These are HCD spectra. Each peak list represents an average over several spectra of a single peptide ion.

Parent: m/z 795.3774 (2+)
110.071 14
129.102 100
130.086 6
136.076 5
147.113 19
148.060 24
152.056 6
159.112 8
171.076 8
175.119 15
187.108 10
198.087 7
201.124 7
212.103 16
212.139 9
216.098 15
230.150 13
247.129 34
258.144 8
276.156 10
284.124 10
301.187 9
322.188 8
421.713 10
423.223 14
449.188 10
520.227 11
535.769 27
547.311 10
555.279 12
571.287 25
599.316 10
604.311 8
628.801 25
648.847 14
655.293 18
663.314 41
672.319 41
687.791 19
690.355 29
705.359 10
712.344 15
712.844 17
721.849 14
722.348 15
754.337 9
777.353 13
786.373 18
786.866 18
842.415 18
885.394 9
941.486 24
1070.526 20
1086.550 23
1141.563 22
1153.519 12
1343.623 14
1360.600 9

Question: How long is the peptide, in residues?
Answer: Residues: 15.

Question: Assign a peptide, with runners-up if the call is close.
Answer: KTTAAMTHVEAN(deam)SVE - high, 99%

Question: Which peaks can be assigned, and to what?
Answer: 672.319: b13++ | 663.314: b13-H2O++ | 247.129: y2 | 535.769: b10++ | 571.287: b11++ | 628.801: b12++ | 941.486: b9 | 148.060: y1 | 1141.563: b11 | 1070.526: b10 | 842.415: b8 | 786.373: precursor-H2O++ | 786.866: precursor-NH3++ | 712.844: b14-H2O++ | 722.348: b14++ isotope | 110.071: imm H | 1343.623: b13 | 721.849: b14++ | 230.150: b2 | 520.227: y5 | 421.713: b8++ | 449.188: y4 | 187.108: int SV | 705.359: b7 | 1360.600: y13 | 212.139: b2-H2O | 885.394: y8 | 604.311: b6 | 159.112: int SV-CO